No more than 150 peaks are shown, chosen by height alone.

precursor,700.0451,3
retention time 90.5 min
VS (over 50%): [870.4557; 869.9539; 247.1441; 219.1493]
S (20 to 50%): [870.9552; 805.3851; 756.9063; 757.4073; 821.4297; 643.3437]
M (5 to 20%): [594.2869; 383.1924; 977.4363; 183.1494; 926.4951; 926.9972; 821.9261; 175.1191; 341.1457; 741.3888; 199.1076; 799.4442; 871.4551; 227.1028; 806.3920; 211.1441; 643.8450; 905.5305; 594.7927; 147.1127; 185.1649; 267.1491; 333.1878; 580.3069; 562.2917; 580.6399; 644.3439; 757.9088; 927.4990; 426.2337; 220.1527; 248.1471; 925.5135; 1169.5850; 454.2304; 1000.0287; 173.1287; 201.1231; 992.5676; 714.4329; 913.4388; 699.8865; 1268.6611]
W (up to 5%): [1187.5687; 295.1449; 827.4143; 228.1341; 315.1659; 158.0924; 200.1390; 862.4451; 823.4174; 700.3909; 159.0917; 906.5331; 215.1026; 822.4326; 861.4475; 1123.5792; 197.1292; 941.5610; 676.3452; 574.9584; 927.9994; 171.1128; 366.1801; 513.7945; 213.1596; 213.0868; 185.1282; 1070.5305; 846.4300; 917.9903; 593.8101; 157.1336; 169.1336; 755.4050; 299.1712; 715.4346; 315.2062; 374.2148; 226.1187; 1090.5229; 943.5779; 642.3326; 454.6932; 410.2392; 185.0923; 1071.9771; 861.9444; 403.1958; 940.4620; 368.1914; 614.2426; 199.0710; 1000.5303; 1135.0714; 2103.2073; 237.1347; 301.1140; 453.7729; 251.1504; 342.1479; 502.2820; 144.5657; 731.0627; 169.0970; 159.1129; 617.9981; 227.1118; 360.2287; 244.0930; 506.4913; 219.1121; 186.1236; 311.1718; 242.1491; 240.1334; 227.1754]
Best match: VFLPENIVC[+57.0215]ARPQSLAQR
Estimated confidence: high
Other candidates: none
Elemental formula: C92H152N28O26S; Monoisotopic mass: 2097.1153 Da; Mass error: -0.9 ppm; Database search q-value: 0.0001; Protein match: LRRCT domain-containing protein (LOC127367924, A0A8C4H426); Protein's organism: Dicentrarchus labrax; Measured neutral mass: 2097.113 Da; Residues whose order the peaks leave open: N6-I7, A10-R11, P12-L15, A16-Q17
Peak identities:
  157.13 int(LA-CO)
  158.09 y1-NH3
  173.13 int(SL-CO)
  175.12 y1
  183.15 int(LP-CO)
  185.13 int(LA)
  185.16 int(IV-CO)
  199.11 int(PE-CO)
  200.14 int(NI-CO)
  201.12 int(SL)
  211.14 int(LP)
  213.16 int(IV)
  219.15 a2
  220.15 a2 13C
  226.12 int(PQ)
  227.10 int(PE)
  228.13 int(NI)
  244.09 int(EN)
  247.14 b2
  248.15 b2 13C
  341.15 int(PEN)
  342.15 int(PEN) 13C
  360.23 b3
  374.21 y3
  426.23 int(PQSL)
  454.23 int(LPEN)
  513.79 y9 2+
  580.31 y15 3+
  580.64 y15 3+ 13C
  593.81 y10 2+
  618.00 y16 3+
  643.34 y11 2+
  643.85 y11 2+ 13C
  644.34 y11 2+ 13C2
  756.91 y13 2+
  757.41 y13 2+ 13C
  757.91 y13 2+ 13C2
  799.44 y7
  821.43 y14 2+
  821.93 y14 2+ 13C
  822.43 y14 2+ 13C2
  861.45 y15-NH3 2+
  861.94 y15-NH3 2+ 13C
  862.45 y15-NH3 2+ 13C2
  869.95 y15 2+
  870.46 y15 2+ 13C
  870.96 y15 2+ 13C2
  871.46 y15 2+ 13C3
  917.99 y16-NH3 2+
  926.50 y16 2+
  927.00 y16 2+ 13C
  927.50 y16 2+ 13C2
  928.00 y16 2+ 13C3
  1000.03 y17 2+
  1000.53 y17 2+ 13C
  1169.59 y10-NH3
  1268.66 y11-NH3

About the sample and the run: Organism(s): Dicentrarchus labrax. Experimental condition: material: liver; time: 85 days of feeding. Proteins were digested with trypsin. The instrument in this experiment was Q Exactive.